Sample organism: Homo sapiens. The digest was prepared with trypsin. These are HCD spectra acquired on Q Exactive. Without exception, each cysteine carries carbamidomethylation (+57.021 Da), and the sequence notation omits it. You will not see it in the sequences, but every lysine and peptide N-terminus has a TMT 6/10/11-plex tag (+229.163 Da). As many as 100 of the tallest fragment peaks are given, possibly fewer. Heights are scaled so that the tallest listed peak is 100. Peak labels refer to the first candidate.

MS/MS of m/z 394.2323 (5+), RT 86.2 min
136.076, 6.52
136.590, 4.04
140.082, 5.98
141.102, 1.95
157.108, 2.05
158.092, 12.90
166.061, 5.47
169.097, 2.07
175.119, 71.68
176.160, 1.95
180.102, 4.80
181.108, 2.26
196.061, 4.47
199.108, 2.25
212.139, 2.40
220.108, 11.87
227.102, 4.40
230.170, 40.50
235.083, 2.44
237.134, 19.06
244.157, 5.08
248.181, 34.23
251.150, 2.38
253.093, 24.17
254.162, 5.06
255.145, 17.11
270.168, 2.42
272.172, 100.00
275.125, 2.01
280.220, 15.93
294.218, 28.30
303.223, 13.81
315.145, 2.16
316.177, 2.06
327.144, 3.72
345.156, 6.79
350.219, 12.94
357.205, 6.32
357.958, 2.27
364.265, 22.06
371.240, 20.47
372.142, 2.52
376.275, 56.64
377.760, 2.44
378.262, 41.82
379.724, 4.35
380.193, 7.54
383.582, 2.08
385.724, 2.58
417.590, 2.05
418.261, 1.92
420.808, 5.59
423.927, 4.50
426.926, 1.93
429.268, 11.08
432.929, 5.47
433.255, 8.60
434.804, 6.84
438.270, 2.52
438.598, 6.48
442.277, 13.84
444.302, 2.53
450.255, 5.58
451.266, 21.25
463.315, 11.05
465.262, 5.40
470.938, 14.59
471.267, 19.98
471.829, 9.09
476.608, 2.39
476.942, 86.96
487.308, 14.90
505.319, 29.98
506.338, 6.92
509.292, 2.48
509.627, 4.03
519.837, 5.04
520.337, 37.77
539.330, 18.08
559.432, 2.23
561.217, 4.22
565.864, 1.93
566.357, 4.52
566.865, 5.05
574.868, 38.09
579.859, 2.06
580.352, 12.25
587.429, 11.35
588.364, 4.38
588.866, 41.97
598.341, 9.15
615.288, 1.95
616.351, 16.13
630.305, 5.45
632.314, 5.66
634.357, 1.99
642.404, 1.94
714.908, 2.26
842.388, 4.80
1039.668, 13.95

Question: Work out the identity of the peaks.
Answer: y1 +R (175.119), y2 +P (272.172), y2^2 (136.590), y3 +V (371.240), y4 +A (442.277), y5 +P (539.330), y5^2 (270.168), b1 +K (587.429), b1^2 (294.218), b3^2 +PA (378.262), b4^2 +L (434.804), b5^2 +G (463.315), b6 +N (1039.668), b6^2 (520.337), b7^2 +H (588.866), b8^3 +H (438.598), b9^2 +D (714.908), b9^3 (476.942), b10^3 +P (509.292), b13^3 +AVP (598.341), y1-18 (157.108), y1-17 (158.092), y2-18 (254.162), y2-17 (255.145), b7-18^2 (579.859), b7-17^2 (580.352), a1 (559.432), internal PA-28 (141.102), internal PA (169.097), internal HD (253.093), internal HH (275.125), tag ion (230.170), b10^3 M+1 (509.627)

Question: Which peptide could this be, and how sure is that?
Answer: KPALGNHHDPAVPR
Certainty: almost certain, 99%

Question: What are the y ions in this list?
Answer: y1, y2, y3, y4 and y5.

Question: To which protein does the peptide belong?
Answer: Amyloid beta A4 precursor protein-binding family B member 1-interacting protein (APBB1IP, Q7Z5R6), residues 494 to 507.

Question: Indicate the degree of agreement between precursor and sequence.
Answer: From the calculated m/z, 394.2326, an error of -0.8 ppm follows.

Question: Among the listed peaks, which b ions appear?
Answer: b1, b3, b4, b5, b6, b7, b8, b9, b10 and b13.